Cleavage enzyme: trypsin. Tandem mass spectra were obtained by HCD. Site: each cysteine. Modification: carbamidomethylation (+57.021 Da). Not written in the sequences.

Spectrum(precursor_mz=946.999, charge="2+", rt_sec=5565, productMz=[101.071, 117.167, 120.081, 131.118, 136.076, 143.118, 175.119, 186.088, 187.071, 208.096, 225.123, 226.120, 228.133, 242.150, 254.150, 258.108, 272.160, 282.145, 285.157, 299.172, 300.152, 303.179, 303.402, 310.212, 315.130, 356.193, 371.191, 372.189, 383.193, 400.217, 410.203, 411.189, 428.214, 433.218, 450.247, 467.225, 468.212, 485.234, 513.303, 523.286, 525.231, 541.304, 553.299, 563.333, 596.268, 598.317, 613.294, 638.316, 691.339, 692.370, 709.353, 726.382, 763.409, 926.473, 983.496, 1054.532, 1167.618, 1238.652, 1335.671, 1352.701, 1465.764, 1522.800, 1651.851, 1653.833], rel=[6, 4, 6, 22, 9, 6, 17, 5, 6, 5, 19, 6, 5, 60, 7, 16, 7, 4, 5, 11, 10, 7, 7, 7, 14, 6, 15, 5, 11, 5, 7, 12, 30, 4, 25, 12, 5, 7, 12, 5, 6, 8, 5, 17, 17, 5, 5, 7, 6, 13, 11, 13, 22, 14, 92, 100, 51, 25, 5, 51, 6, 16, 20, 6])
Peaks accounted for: 175.119 is y1, 303.179 is y2, 450.247 is y3, 563.333 is y4, 692.370 is y5, 763.409 is y6, 926.473 is y7, 983.496 is y8, 1054.532 is y9, 1167.618 is y10, 1238.652 is y11, 1352.701 is y12, 1465.764 is y13, 1522.800 is y14, 1651.851 is y15, 242.150 is b2, 371.191 is b3, 428.214 is b4, 541.304 is b5, 726.382 is b7, 433.218 is y3-NH3, 1335.671 is y12-NH3, 225.123 is b2-NH3, 410.203 is b4-H2O, 411.189 is b4-NH3, 523.286 is b5-H2O, 638.316 is b6-NH3, 709.353 is b7-NH3, 400.217 is a4, 513.303 is a5, 186.088 is int NA, 187.071 is int EG, 228.133 is int IN, 258.108 is int QE, 285.157 is int GIN, 299.172 is int INA, 315.130 is int QEG, 356.193 is int GINA, 101.071 is immonium Q, 120.081 is immonium F, 136.076 is immonium Y
ID: IQEGINALAGYAEIFQR, probability 99%
PTMs: none
Calculated monoisotopic mass: 1891.9792 Da
Explained intensity: 82%
Bonds covered: 15 of 16
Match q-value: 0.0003
Neutral mass: 1891.983 Da
Order not shown by the fragments: I1-Q2